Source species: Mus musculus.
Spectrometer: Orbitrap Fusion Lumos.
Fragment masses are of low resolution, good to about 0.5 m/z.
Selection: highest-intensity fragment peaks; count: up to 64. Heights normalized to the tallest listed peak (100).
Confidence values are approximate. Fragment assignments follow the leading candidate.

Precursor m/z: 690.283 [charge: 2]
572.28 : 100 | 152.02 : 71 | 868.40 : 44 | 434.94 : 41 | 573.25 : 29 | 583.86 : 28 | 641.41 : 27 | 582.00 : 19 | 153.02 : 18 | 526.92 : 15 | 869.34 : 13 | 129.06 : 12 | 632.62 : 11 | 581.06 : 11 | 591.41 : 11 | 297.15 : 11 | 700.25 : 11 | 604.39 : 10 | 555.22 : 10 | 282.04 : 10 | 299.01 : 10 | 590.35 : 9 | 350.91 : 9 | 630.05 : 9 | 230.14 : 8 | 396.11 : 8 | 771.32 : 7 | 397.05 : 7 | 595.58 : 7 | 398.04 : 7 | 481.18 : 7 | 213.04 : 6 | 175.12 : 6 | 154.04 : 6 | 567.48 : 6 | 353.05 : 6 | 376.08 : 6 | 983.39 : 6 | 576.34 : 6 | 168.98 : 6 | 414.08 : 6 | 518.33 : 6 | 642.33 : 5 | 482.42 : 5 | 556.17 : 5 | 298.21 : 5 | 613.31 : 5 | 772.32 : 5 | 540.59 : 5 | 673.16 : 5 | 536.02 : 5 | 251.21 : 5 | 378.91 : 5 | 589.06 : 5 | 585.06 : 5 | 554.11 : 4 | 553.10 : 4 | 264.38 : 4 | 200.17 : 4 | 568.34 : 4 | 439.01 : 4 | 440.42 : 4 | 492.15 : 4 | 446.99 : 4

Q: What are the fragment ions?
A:
y1 +R: 175.12
y5: 572.28
y6 +K: 700.25
y6++: 350.91
y7 +A: 771.32
y8 +P: 868.40
y8++: 434.94
y9 +D: 983.39
y11++ +NS[Phospho]: 632.62
b2 +DN: 230.14
y5-NH3: 555.22
y10-H3PO4++: 526.92
y11-H3PO4++: 583.86
b2-NH3: 213.04
b3-H3PO4: 299.01
b3-H2O: 378.91
b4-H3PO4: 414.08
b6-H3PO4: 582.00
a5: 581.06
p-H3PO4++: 641.41
y5-NH3 isotope: 556.17
y5 isotope: 573.25
y8 isotope: 869.34

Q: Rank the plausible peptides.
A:
* DNS[Phospho]DPAKPGNER - very strong, 99%

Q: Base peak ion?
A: m/z 572.28 corresponds to y5, i.e. the last 5 residues (PGNER), charge 1+.